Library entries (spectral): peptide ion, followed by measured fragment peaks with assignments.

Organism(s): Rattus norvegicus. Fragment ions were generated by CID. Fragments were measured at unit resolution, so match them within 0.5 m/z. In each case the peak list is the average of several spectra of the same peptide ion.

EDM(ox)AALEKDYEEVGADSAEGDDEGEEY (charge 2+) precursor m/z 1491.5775
[764.3,4.8]
[893.4,5.2]
[913.2,8.8] (y8)
[1006.5,4.5]
[1019.3,7.2] (b9)
[1042.3,9.7] (y9)
[1113.3,6.5] (y10)
[1133.3,4.9]
[1134.3,6.6]
[1182.4,9.1] (b10)
[1200.3,17.2] (y11)
[1201.4,8.1] (y11 isotope)
[1243.6,6.4]
[1244.5,4.5]
[1262.3,9.7]
[1263.3,4.8]
[1293.4,4.7] (b11-H2O)
[1311.4,15.8] (b11)
[1312.4,8.1] (b11 isotope)
[1315.3,14.9] (y12)
[1316.3,7.0] (y12 isotope)
[1336.7,7.4]
[1361.5,4.8]
[1369.7,5.4]
[1386.3,10.0] (y13)
[1387.3,5.5] (y13 isotope)
[1392.7,9.9]
[1401.2,13.5] (b26++)
[1401.7,12.0]
[1425.3,9.4] (y14-H2O)
[1426.4,6.1] (y14-H2O isotope)
[1440.4,15.2] (b12)
[1441.5,10.7] (b12 isotope)
[1443.4,100.0] (y14)
[1444.3,56.5] (y14 isotope)
[1445.4,13.1]
[1459.7,6.2]
[1473.8,5.4]
[1474.5,6.2]
[1475.6,4.4]
[1521.4,11.1]
[1522.5,6.9]
[1539.5,40.0] (b13)
[1540.5,24.7] (b13 isotope)
[1541.5,10.9]
[1542.5,15.4] (y15)
[1543.5,9.0] (y15 isotope)
[1596.4,7.4] (b14)
[1649.5,4.5] (b15-H2O)
[1667.5,15.0] (b15)
[1668.6,9.8] (b15 isotope)
[1671.5,15.5] (y16)
[1672.5,9.9] (y16 isotope)
[1764.6,5.3] (b16-H2O)
[1782.6,18.9] (b16)
[1783.6,14.7] (b16 isotope)
[1784.6,5.5]
[1800.5,6.9] (y17)
[1801.6,5.5] (y17 isotope)
[1869.7,4.9] (b17)
[1940.6,8.8] (b18)
[1941.6,6.8] (b18 isotope)
[1963.6,4.6] (y18)
[1964.7,4.8] (y18 isotope)
How sure: very high